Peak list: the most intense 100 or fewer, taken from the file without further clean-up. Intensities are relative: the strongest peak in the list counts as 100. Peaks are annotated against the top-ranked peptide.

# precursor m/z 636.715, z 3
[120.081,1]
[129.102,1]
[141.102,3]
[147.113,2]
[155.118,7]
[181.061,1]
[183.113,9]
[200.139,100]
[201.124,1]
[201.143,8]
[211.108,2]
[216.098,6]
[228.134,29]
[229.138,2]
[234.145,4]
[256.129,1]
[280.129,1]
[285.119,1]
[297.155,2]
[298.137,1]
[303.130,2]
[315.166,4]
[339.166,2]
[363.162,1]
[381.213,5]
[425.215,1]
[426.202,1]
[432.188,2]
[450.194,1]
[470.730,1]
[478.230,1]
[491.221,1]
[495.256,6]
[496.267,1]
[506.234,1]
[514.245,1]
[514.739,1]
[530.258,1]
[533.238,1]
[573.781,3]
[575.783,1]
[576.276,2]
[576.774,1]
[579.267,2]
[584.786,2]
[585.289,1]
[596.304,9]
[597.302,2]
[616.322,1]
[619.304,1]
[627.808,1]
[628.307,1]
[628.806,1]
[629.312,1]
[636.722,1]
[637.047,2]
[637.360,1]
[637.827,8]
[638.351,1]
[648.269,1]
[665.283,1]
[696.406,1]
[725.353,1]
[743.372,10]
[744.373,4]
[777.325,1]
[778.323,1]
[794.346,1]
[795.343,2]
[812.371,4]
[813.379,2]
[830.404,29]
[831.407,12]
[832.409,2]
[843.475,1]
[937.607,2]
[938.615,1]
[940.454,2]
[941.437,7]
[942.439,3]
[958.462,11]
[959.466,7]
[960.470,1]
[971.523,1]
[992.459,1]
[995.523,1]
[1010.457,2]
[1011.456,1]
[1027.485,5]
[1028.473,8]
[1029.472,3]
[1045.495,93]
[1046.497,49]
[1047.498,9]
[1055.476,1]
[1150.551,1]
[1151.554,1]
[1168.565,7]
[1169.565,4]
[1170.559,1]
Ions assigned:
147.113  y1
937.607  y8
201.124  b2
696.406  b6
843.475  b7
971.523  b8
129.102  y1-H2O
183.113  b2-H2O
120.081  imm. F
938.615  y8 M+1
Best match: ISREPIFQPEKPIILK, 90%
Formula: C90H150N22O23
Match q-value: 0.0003
Protein: Cytochrome P450 3A25 (Cyp3a25, O09158)
Species: Mus musculus
Further peaks fit a co-eluting peptide: NISQSFTNFSK (2+), giving b2 228.134, y2 234.145, b3 315.166, y3 381.213, y4 495.256, b5 530.258, y5 596.304, y6 743.372, y7 830.404, y8 958.462, y9 1045.495

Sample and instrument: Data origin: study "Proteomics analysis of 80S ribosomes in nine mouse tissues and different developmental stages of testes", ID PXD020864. In terms of species, the sample is from Mus musculus. The digesting enzyme was trypsin. MS2 spectra: HCD, acquired on Orbitrap Fusion Lumos.